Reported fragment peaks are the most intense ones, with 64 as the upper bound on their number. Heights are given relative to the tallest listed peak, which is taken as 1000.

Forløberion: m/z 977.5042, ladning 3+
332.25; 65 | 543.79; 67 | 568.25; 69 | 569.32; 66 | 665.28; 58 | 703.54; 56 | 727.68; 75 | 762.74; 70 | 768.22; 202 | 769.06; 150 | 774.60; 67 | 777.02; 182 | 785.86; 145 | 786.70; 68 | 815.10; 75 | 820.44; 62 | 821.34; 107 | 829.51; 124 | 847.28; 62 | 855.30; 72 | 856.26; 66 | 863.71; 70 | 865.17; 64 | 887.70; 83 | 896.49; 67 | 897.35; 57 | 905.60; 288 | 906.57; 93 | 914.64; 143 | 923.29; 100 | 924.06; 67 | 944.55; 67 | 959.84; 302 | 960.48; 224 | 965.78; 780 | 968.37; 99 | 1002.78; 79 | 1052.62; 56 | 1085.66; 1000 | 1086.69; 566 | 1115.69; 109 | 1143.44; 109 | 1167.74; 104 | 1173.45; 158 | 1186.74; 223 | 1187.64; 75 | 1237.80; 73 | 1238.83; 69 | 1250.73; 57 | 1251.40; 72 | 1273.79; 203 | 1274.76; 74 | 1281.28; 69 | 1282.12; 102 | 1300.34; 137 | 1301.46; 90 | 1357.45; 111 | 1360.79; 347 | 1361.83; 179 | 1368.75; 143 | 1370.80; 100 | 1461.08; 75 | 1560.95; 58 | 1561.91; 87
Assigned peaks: 332.25 is y3, 568.25 is b6-H2O, 774.60 is y7, 785.86 is b17 2+, 829.51 is b18 2+, 887.70 is y18 2+, 923.29 is y19 2+, 1085.66 is y10, 1086.69 is y10 13C, 1115.69 is y23 2+, 1143.44 is b24 2+, 1173.45 is y24 2+, 1186.74 is y11, 1187.64 is y11 13C, 1250.73 is b26 2+, 1273.79 is y12, 1274.76 is y12 13C, 1281.28 is y26 2+, 1300.34 is b27 2+, 1357.45 is b28 2+ or y28-H2O 2+, 1360.79 is y13, 1361.83 is y13 13C, 1370.80 is b15, 1560.95 is y15
Proposed sequence: QAGITDDGKAEAGGVTVSSTPLTETIVNAK (confidence 99%)
PTMs: none
Formula: C123H208N34O48
Calculated monoisotopic mass: 2929.4880 Da
Error: +0.9 ppm
Backbone bonds with an ion: 14 of 29
Stretches of unproven order: Q1-I4, T5-D6, G8-E11, G13-V15, T16-V17, P21-T23, T25-I26, N28-K30

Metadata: The study covers Bathymodiolus thermophilus and Bathymodiolus azoricus. Experimental condition: material: gill tissue. Protease for the digest: trypsin. Expect fragment mass errors of up to 0.5 m/z.